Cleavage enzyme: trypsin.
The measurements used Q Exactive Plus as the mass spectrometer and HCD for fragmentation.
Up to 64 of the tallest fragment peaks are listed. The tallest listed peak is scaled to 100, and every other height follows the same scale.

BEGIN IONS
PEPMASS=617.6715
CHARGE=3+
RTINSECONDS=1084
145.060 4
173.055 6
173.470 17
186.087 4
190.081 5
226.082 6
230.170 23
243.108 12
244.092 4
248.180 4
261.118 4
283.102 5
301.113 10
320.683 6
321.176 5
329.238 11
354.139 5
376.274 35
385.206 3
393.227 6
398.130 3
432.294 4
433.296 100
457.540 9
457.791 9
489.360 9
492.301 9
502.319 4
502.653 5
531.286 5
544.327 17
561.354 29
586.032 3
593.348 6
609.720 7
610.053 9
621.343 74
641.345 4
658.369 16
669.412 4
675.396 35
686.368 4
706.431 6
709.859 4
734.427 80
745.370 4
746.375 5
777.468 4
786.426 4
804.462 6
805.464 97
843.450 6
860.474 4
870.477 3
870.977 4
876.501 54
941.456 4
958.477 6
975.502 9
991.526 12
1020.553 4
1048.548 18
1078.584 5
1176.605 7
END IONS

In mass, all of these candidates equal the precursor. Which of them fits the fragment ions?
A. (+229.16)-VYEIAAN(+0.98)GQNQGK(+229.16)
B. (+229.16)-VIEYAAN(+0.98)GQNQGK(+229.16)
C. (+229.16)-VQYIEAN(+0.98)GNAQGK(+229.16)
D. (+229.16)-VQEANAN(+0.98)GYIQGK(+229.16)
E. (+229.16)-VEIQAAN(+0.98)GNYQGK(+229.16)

The answer is A, (+229.16)-VYEIAAN(+0.98)GQNQGK(+229.16).

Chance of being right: 99%
Matched peaks: internal N(+0.98)G-CO = 145.060 | internal N(+0.98)G = 173.055 | internal GQ = 186.087 | cleaved tag = 230.170 | internal QN = 243.108 | internal AN(+0.98)G = 244.092 | internal N(+0.98)GQ = 301.113 | b1 = 329.238 | y1 = 376.274 | internal EIAA = 385.206 | y2 = 433.296 | b2 = 492.301 | y3-NH3 = 544.327 | y3 = 561.354 | a3 = 593.348 | b3 = 621.343 | y4-NH3 = 658.369 | y4 = 675.396 | a4 = 706.431 | b4 = 734.427 | a5 = 777.468 | y5-NH3 = 786.426 | b5 = 805.464 | y6-NH3 = 843.450 | y6 = 860.474 | b6 = 876.501 | y7-NH3 = 958.477 | y7 = 975.502 | b7 = 991.526 | a8 = 1020.553 | b8 = 1048.548 | b9 = 1176.605